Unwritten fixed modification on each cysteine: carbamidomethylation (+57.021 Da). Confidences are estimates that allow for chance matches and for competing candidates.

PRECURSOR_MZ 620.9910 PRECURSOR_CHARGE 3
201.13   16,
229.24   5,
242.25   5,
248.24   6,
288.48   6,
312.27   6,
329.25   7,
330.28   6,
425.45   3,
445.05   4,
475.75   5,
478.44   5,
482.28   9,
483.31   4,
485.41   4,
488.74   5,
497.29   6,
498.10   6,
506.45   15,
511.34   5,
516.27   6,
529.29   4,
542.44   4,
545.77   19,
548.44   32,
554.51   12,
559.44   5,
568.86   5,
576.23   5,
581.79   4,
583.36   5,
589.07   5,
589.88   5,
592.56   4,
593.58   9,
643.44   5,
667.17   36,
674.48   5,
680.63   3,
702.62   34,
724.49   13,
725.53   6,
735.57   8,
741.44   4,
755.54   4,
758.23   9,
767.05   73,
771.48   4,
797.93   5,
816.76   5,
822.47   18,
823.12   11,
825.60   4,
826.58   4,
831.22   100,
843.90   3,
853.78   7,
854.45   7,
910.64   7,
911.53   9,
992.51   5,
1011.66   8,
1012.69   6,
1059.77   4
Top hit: SLQEALENQLKETTEK
Probability: 99%
Other candidates: none
Molecular formula: C78H133N21O31
Monoisotopic mass: 1859.9476 Da
Mass error: +1.9 ppm
Matched intensity: 55%
Cleavages seen: 7 of 15
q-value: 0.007
Taxon: Sus scrofa
Order not fixed by the main ion series: S1-L2, L6-E7, N8-L10, K11-E12, T13-K16
Ion assignments: 201.13: b2; 329.25: b3; 478.44: y4; 511.34: b5-H2O; 529.29: b5; 545.77: y9²⁺; 548.44: y14-H2O³⁺; 554.51: y14³⁺; 667.17: y11²⁺; 702.62: y12²⁺; 735.57: y6; 758.23: y13-H2O²⁺; 767.05: y13²⁺; 771.48: b7; 831.22: y14²⁺

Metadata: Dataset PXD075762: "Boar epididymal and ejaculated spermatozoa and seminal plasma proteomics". Taxonomy: Sus scrofa domesticus. Sample conditions: strain: Pietrain; material: epididymal spermatozoa; health: mature fertile; fraction: gel band 14; extract: SDS extraction, SDS-PAGE in-gel tryptic digest. The enzyme used for digestion was trypsin. Data were collected with CID fragmentation on LTQ Orbitrap Velos. Fragment masses are of low resolution, good to about 0.5 m/z.